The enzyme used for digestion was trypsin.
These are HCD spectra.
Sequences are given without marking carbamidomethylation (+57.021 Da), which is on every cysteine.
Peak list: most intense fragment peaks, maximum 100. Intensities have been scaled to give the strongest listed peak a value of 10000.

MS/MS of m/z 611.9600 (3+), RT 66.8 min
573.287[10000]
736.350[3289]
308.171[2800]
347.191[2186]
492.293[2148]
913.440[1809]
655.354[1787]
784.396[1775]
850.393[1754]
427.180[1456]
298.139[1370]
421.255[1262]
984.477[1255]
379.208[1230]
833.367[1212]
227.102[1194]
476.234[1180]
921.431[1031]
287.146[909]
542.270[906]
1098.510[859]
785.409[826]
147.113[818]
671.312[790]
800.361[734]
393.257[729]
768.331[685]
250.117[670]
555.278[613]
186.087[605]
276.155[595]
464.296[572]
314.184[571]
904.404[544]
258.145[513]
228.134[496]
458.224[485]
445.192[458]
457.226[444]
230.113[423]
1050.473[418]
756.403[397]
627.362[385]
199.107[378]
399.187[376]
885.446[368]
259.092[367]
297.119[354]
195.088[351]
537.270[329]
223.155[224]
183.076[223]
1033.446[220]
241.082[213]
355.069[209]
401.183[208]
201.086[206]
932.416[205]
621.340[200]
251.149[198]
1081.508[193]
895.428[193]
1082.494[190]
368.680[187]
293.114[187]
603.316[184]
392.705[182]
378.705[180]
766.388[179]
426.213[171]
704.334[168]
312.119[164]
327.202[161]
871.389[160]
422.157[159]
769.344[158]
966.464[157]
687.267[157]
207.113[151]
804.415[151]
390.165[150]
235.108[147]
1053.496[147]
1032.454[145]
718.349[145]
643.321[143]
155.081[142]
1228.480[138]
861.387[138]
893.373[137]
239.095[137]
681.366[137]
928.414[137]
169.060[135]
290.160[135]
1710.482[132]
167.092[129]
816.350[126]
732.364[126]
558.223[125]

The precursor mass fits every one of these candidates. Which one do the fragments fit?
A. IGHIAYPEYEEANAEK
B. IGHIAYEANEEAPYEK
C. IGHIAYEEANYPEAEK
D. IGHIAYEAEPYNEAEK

Option C.

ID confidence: firm
Peak assignments: 573.287 [y5], 736.350 [y6], 308.171 [b3], 347.191 [y3], 492.293 [b5], 913.440 [b8], 655.354 [b6], 784.396 [b7], 850.393 [y7], 427.180 [internal-PEAE], 298.139 [internal-PEA], 421.255 [b4], 984.477 [b9], 379.208 [internal-GHIA], 833.367 [y7-NH3], 227.102 [internal-PE], 476.234 [y4], 921.431 [y8], 287.146 [y5++], 1098.510 [b10], 147.113 [y1], 671.312 [b12-NH3++], 555.278 [y5-H2O], 186.087 [internal-AN], 276.155 [y2], 464.296 [a5], 904.404 [y8-NH3], 258.145 [y2-H2O], 458.224 [y4-H2O], 457.226 [b8++], 1050.473 [y9], 756.403 [a7], 627.362 [a6], 199.107 [internal-PE-CO], 885.446 [a8], 259.092 [internal-EE], 195.088 [internal-GH], 223.155 [internal-HI-CO], 183.076 [internal-EA-H2O], 1033.446 [y9-NH3], 241.082 [internal-EE-H2O], 201.086 [internal-EA], 251.149 [internal-HI], 895.428 [b8-H2O], 368.680 [y6++], 293.114 [internal-YE], 392.705 [b7++], 766.388 [b7-H2O], 422.157 [internal-YEE], 966.464 [b9-H2O], 207.113 [internal-AY-CO], 390.165 [internal-YPE], 235.108 [internal-AY], 1032.454 [y9-H2O], 290.160 [b3-H2O], 167.092 [internal-GH-CO]